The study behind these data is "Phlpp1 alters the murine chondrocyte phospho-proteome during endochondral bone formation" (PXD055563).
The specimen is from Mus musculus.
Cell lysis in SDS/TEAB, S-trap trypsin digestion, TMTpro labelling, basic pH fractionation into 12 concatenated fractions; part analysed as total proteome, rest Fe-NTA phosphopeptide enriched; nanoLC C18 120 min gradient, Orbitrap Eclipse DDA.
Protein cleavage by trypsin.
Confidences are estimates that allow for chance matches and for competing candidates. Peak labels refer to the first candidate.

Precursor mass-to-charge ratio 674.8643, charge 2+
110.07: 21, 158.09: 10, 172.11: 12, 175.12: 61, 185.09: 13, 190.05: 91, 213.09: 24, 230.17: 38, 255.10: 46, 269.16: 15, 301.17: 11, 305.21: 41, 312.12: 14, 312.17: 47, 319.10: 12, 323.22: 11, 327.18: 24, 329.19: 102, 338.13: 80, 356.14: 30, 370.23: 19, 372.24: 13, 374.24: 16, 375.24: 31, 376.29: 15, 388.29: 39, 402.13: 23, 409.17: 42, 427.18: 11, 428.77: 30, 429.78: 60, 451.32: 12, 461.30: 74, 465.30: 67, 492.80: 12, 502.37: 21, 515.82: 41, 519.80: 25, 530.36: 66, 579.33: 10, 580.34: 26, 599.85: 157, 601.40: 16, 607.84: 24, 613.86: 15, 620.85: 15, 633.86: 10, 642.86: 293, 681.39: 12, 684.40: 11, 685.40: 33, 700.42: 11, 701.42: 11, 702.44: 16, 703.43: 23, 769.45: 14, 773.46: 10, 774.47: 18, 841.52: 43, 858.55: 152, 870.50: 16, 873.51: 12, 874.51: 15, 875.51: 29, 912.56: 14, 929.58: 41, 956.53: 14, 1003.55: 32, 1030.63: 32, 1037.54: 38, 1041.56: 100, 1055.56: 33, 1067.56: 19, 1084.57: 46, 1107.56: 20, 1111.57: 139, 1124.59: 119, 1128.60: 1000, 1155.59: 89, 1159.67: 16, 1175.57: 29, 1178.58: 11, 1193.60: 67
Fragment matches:
- y1, 175.12
- y3, 329.19
- y5, 858.55
- y5²⁺, 429.78
- y6, 929.58
- y6²⁺, 465.30
- y7, 1030.63
- y7²⁺, 515.82
- y8, 1159.67
- y8²⁺, 580.34
- b1, 190.05
- b2, 319.10
- y1-NH3, 158.09
- y3-NH3, 312.17
- y5-NH3, 841.52
- y6-NH3, 912.56
- b2-CH4SO, 255.10
- b3-CH4SO, 356.14
- b3-H2O, 402.13
- b4-CH4SO, 427.18
- b6-CH4SO, 956.53
- precursor-CH4SO²⁺, 642.86
- APK[TMTpro] internal, 601.40
- TAPK[TMTpro] internal, 702.44
- intact tag, 305.21
Rank 1: [Acetyl]-M[Oxidation]ETAPK[TMTpro]PGR (very strong)
Modified residues: acetylation on the N-terminus, oxidation on M1 and a TMTpro tag on K6; Molecular formula: C51[13C]7H98N14[15N]2O18S; Error: -0.1 ppm; Explained intensity: 31%; Bonds covered: 6 of 8; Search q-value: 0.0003; Protein: WD repeat-containing protein 46 (Wdr46, Q9Z0H1); Position in protein: 1-9; Stretches of unproven order: P5-K6, P7-G8